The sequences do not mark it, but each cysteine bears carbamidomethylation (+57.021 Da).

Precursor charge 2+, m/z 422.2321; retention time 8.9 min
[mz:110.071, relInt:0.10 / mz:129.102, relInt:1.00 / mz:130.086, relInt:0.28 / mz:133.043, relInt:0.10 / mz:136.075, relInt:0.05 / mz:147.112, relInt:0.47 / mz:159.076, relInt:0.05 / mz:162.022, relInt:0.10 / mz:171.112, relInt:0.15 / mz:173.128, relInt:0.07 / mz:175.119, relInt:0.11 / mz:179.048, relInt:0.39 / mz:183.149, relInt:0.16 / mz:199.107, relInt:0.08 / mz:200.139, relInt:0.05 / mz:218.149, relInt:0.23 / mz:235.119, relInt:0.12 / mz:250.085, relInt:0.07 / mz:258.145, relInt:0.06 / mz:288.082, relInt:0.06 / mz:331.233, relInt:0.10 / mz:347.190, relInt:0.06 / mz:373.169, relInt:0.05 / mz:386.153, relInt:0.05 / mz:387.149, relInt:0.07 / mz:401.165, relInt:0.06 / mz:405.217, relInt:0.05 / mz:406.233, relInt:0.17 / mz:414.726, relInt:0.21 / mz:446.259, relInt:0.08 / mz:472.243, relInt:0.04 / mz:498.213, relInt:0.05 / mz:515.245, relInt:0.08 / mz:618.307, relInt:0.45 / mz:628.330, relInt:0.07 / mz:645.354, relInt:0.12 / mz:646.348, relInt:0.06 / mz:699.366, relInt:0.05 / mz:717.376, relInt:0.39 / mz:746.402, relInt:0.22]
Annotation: 147.11: y(1) +K | 347.19: y(3) +AE | 645.35: y(6) +GQL | 746.40: y(7) +T | 199.11: b(2) +PT | 129.10: y(1)-18 | 130.09: y(1)-17 | 258.15: y(2)-18 | 628.33: y(6)-17 | 171.11: a(2)
Match: PTGQLAEK
Estimated probability: 98%
Mods: none
Molecular formula: C36H62N10O13
Theoretical neutral mass: 842.4498 Da
Intensity explained: 41%
Backbone bonds with an ion: 4 of 7
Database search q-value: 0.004
Protein: Zinc finger CCCH domain-containing protein 4 (ZC3H4, Q9UPT8)
Species: Homo sapiens
Residues whose order the peaks leave open: G3-L5, A6-E7

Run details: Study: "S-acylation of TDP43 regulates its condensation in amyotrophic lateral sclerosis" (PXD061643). The sample was taken from Homo sapiens. Sample conditions: strain: SH-SY5Y; material: cells; genotype: TurboID-TDP43 wild type; extract: streptavidin pull-down. The proteins underwent trypsin digestion. Setup: Q Exactive, HCD.